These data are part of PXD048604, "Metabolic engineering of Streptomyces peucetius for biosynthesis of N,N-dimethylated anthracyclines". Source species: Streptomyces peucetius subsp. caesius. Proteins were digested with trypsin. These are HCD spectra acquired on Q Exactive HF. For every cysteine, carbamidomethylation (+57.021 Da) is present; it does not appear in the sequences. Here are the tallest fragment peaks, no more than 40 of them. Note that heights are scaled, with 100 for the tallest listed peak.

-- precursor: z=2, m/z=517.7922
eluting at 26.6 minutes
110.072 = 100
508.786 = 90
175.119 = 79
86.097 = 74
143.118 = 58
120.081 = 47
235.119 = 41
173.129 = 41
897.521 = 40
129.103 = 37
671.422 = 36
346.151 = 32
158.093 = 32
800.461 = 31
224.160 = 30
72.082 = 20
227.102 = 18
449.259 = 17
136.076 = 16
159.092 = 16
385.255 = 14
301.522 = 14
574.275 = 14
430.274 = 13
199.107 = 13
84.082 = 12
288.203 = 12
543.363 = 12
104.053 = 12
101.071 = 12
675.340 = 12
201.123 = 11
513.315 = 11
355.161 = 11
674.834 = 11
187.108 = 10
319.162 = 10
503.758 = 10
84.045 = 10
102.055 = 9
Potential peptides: {"HPEQLAALR": "confident"}
Elemental formula: C45H75N15O13
Theoretical neutral mass: 1033.5669 Da
Precursor mass error: +2.9 ppm
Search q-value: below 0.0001
Precursor neutral mass: 1033.570 Da
Assignments:
110.072 = 100 imm(H)
508.786 = 90 p-H2O²⁺
175.119 = 79 y1
86.097 = 74 imm(L/I)
143.118 = 58 ?
120.081 = 47 ?
235.119 = 41 b2
173.129 = 41 ?
897.521 = 40 y8
129.103 = 37 ?
671.422 = 36 y6
346.151 = 32 b3-H2O
158.093 = 32 y1-NH3
800.461 = 31 y7
224.160 = 30 ?
72.082 = 20 ?
227.102 = 18 int PE
449.259 = 17 y8²⁺
136.076 = 16 ?
159.092 = 16 ?
385.255 = 14 ?
301.522 = 14 ?
574.275 = 14 ?
430.274 = 13 y4
199.107 = 13 int PE-CO
84.082 = 12 ?
288.203 = 12 y2
543.363 = 12 y5
104.053 = 12 ?
101.071 = 12 imm(Q)
675.340 = 12 ?
201.123 = 11 ?
513.315 = 11 ?
355.161 = 11 int PEQ
674.834 = 11 ?
187.108 = 10 ?
319.162 = 10 ?
503.758 = 10 ?
84.045 = 10 imm(E-H2O)
102.055 = 9 imm(E)